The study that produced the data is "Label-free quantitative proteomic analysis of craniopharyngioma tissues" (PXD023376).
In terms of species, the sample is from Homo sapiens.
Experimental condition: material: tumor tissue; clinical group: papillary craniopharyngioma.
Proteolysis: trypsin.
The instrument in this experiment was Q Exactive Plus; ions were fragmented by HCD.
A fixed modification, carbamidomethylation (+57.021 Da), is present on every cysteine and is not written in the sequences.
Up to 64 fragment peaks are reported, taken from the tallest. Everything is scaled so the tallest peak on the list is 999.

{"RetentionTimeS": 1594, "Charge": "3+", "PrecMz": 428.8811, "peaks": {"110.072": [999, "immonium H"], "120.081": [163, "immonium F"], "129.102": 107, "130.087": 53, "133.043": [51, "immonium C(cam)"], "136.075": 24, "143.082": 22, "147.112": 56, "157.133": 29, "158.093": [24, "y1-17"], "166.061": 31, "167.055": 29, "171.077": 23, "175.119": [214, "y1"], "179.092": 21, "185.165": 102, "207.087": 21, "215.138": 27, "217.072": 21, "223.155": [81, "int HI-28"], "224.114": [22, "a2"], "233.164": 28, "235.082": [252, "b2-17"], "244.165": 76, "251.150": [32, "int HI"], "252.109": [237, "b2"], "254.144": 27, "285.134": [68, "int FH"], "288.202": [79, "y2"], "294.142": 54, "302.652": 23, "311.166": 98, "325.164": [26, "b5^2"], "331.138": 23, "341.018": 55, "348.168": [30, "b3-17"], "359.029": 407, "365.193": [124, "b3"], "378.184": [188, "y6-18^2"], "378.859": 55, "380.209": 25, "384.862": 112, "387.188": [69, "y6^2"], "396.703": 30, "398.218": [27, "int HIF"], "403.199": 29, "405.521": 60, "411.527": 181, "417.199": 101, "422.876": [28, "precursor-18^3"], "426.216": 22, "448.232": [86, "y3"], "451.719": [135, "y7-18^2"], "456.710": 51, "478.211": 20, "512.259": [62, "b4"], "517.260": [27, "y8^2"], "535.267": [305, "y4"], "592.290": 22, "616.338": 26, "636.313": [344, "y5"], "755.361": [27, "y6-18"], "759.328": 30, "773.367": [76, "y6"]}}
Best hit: NHIFHTSCLR [near certain]
Chemical formula: C55H85N19O15S
Calculated monoisotopic mass: 1283.6193 Da
Precursor mass error: +1.7 ppm
Intensity explained: 64%
Bonds covered: 8 of 9
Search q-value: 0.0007
Observed mass: 1283.621 Da
Specificity: one end was not made by the enzyme